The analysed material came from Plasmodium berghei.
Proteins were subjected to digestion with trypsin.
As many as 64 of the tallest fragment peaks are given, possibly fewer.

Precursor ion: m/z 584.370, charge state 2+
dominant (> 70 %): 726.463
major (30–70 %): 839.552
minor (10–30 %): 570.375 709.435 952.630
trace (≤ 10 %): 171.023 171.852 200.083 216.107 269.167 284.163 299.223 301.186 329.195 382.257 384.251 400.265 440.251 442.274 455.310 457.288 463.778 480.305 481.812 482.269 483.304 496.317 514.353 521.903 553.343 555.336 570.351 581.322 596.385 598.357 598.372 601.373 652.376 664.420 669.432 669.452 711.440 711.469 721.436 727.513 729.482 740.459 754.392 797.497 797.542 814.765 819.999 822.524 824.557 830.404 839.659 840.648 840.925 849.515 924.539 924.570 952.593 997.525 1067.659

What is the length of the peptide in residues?
11 residues in total.

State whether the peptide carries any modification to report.
No modifications to list.

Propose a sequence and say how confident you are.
{"TNIIGVGIRPK": "confident"}

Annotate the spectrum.
a3 301.186; y3-H2O 382.257; y3 400.265; b4 442.274; b5-NH3 482.269; y4-NH3 496.317; y5-NH3 553.343; y5 570.375; b6-NH3 581.322; b6 598.357; y6 669.432; y7-NH3 709.435; y7 726.463; y8-NH3 822.524; y8 839.552; b9 924.570; y9 952.630

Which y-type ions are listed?
y3, y5, y6, y7, y8 and y9.